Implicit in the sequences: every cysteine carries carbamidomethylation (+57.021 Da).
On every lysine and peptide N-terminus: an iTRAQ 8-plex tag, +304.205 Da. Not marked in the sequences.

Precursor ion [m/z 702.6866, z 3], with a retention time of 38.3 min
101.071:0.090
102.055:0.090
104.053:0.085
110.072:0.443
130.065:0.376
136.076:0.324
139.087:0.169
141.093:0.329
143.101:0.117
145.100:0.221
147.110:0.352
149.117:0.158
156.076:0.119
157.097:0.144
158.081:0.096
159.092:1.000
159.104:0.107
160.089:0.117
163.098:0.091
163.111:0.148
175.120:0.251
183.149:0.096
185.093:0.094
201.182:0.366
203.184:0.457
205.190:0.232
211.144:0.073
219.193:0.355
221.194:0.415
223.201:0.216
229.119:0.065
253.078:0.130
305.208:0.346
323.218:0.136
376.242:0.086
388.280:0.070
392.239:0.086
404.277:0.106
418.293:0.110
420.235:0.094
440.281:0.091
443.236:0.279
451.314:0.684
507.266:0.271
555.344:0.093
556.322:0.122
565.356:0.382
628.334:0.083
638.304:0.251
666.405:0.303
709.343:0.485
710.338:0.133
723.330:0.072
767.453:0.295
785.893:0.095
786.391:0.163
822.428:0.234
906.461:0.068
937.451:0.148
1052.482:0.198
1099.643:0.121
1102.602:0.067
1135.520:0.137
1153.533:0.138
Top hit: SDMAIDDTWTTNK (99%)
Modifications: only the fixed ones
Formula: C76[13C]14H144N22[15N]2O31S
Calculated mass: 2105.0560 Da
Matched intensity: 38%
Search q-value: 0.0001
Protein's organism: Penaeus vannamei
Termini: one end was not made by the enzyme
Order not shown by the fragments: none
Peak annotations:
101.071:0.090 (unknown)
102.055:0.090 (unknown)
104.053:0.085 (Imm-M)
110.072:0.443 (unknown)
130.065:0.376 (unknown)
136.076:0.324 (unknown)
139.087:0.169 (unknown)
141.093:0.329 (unknown)
143.101:0.117 (unknown)
145.100:0.221 (unknown)
147.110:0.352 (unknown)
149.117:0.158 (unknown)
156.076:0.119 (unknown)
157.097:0.144 (unknown)
158.081:0.096 (unknown)
159.092:1.000 (Imm-W)
159.104:0.107 (unknown)
160.089:0.117 (unknown)
163.098:0.091 (unknown)
163.111:0.148 (unknown)
175.120:0.251 (unknown)
183.149:0.096 (unknown)
185.093:0.094 (unknown)
201.182:0.366 (unknown)
203.184:0.457 (unknown)
205.190:0.232 (unknown)
211.144:0.073 (unknown)
219.193:0.355 (unknown)
221.194:0.415 (unknown)
223.201:0.216 (unknown)
229.119:0.065 (unknown)
253.078:0.130 (unknown)
305.208:0.346 (cleaved tag)
323.218:0.136 (unknown)
376.242:0.086 (unknown)
388.280:0.070 (unknown)
392.239:0.086 (b1)
404.277:0.106 (unknown)
418.293:0.110 (unknown)
420.235:0.094 (unknown)
440.281:0.091 (unknown)
443.236:0.279 (unknown)
451.314:0.684 (y1)
507.266:0.271 (b2)
555.344:0.093 (unknown)
556.322:0.122 (unknown)
565.356:0.382 (y2)
628.334:0.083 (unknown)
638.304:0.251 (b3)
666.405:0.303 (y3)
709.343:0.485 (b4)
710.338:0.133 (unknown)
723.330:0.072 (unknown)
767.453:0.295 (y4)
785.893:0.095 (unknown)
786.391:0.163 (unknown)
822.428:0.234 (b5)
906.461:0.068 (unknown)
937.451:0.148 (b6)
1052.482:0.198 (b7)
1099.643:0.121 (unknown)
1102.602:0.067 (unknown)
1135.520:0.137 (b8-18)
1153.533:0.138 (b8)

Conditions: The sample was obtained from Penaeus vannamei. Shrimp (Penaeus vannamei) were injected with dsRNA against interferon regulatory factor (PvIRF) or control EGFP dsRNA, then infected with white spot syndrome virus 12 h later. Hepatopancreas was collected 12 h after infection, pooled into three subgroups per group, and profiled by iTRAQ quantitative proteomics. Recorded for this sample: material: hepatopancreas; treatment: white spot syndrome virus infection; time: 12 h post infection. Peptides were produced with trypsin as the protease. Instrument of acquisition: Q Exactive HF.